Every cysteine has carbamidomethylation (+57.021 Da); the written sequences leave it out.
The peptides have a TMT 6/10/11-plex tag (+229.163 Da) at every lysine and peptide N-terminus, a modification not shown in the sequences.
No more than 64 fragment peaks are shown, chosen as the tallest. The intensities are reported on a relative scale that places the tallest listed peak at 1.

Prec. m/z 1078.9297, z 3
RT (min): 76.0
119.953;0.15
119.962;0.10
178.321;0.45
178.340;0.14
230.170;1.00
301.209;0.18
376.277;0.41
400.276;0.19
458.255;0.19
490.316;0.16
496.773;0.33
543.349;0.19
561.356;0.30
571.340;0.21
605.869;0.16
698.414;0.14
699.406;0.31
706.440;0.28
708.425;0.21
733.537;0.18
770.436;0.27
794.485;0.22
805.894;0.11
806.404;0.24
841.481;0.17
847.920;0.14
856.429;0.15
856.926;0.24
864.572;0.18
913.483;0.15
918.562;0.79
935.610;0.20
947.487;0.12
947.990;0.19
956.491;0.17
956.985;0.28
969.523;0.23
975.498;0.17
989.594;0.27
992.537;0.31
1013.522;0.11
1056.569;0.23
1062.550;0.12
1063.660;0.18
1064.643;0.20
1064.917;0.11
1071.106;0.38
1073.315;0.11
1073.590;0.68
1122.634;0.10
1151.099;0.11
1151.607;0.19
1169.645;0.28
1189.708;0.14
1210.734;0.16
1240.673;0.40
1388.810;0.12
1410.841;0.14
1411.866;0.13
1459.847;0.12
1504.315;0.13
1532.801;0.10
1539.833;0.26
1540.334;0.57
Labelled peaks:
| m/z | ion |
|---|---|
| 230.170 | whole tag |
| 301.209 | b1 |
| 376.277 | y1 |
| 400.276 | b2 |
| 496.773 | b7 2+ |
| 605.869 | y6 2+ |
| 733.537 | y2 |
| 805.894 | b12 2+ |
| 847.920 | b13-NH3 2+ |
| 856.429 | b13 2+ |
| 856.926 | b13 2+ isotope |
| 864.572 | y3 |
| 935.610 | y4 |
| 947.487 | b15-H2O 2+ |
| 947.990 | b15-NH3 2+ |
| 956.491 | b15 2+ |
| 956.985 | b15 2+ isotope |
| 975.498 | b7-NH3 |
| 992.537 | b7 |
| 1063.660 | y5 |
| 1073.590 | y14 2+ |
| 1210.734 | y6 |
| 1410.841 | y8 |
Call: AVTGYRDPYTEQTISLFQAMKK, probability 99%
PTMs: only the fixed ones
Elemental formula: C138[13C]12H239N32[15N]3O41S
Calculated mass: 3233.7727 Da
Error: -1.7 ppm
Intensity explained: 39%
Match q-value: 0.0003
Protein match: Plectin (PLEC, Q15149)
Protein positions: 3904-3925
Neutral mass: 3233.767 Da
Stretches of unproven order: T3-D7, Y9-Q12

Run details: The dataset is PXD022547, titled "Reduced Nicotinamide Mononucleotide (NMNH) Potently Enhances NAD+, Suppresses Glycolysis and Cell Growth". Sample species: Homo sapiens. Recorded for this sample: material: cultured cells. The protein sample was treated with trypsin for digestion. How were the spectra acquired? On Orbitrap Fusion Lumos, using HCD.